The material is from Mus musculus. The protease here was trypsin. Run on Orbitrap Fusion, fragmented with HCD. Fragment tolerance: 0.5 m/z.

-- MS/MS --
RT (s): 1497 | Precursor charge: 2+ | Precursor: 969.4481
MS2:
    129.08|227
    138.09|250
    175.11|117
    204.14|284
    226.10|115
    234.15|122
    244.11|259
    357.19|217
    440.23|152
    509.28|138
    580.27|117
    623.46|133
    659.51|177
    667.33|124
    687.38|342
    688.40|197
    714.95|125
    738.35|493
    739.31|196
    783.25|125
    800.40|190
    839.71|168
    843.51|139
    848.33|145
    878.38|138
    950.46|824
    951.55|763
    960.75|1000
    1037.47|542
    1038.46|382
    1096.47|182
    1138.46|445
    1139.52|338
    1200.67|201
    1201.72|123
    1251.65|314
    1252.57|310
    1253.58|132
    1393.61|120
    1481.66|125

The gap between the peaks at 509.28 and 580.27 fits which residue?
The match is alanine (A): gap 70.99, residue mass 71.04.

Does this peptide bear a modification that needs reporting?
No, there is none to report.

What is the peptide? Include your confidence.
KDLTGGDLTSPDASASSCGR, 99%

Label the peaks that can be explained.
- y1, 175.11
- y5, 509.28
- y6, 580.27
- y7, 667.33
- y8, 738.35
- y10, 950.46
- y11, 1037.47
- y12, 1138.46
- y13, 1251.65
- b2, 244.11
- b3, 357.19
- b7, 687.38
- b8, 800.40
- b12, 1200.67
- b2-H2O, 226.10
- b4-H2O, 440.23
- a7, 659.51
- parent-H2O²⁺, 960.75
- b7 13C, 688.40
- y8 13C, 739.31
- y11 13C, 1038.46
- y12 13C, 1139.52
- b12 13C, 1201.72
- y13 13C, 1252.57

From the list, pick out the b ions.
b2, b3, b7, b8 and b12.

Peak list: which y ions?
y1, y5, y6, y7, y8, y10, y11, y12 and y13.

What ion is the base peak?
At m/z 960.75 the ion is parent-H2O²⁺, which denotes the whole peptide after loss of water.